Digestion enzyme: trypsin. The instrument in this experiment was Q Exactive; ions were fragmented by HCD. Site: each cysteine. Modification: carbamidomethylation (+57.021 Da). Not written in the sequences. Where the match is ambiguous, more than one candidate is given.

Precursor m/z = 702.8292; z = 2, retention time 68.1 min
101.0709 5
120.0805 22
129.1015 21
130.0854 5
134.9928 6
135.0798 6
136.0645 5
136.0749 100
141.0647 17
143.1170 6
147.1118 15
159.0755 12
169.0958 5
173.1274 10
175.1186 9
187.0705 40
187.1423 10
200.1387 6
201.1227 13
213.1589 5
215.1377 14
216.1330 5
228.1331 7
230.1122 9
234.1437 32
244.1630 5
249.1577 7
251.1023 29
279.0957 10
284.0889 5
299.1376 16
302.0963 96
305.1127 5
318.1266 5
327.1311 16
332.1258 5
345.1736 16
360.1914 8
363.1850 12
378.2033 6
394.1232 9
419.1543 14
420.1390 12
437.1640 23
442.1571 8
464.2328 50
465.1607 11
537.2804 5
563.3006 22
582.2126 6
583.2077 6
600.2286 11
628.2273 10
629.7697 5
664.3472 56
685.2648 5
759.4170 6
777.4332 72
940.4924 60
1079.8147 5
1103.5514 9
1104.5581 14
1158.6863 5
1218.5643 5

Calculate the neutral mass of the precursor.
By the relation M = (m/z − 1.00728) × 2, M is 1403.644 Da.

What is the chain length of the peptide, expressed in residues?
12 amino acid residues.

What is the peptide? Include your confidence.
ADDYYLTVTESK, probability 99%

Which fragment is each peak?
136.0749 immonium Y
302.0963 b(3)
777.4332 y(7)
940.4924 y(8)
664.3472 y(6)
464.2328 y(4)
187.0705 b(2)
234.1437 y(2)
251.1023 int. DY-CO
437.1640 a(4)
563.3006 y(5)
129.1015 y(1)-H2O
345.1736 y(3)-H2O
327.1311 int. YY
299.1376 int. YY-CO
147.1118 y(1)
215.1377 int. LT
201.1227 int. TV
363.1850 y(3)
159.0755 a(2)
600.2286 a(5)
465.1607 b(4)
173.1274 int. TV-CO
187.1423 int. LT-CO
628.2273 b(5)
279.0957 int. DY
394.1232 int. DDY
1103.5514 y(9)
360.1914 int. YLT-H2O
442.1571 int. DYY
378.2033 int. YLT
759.4170 y(7)-H2O
130.0854 y(1)-NH3
284.0889 b(3)-H2O
318.1266 int. TES
216.1330 y(2)-H2O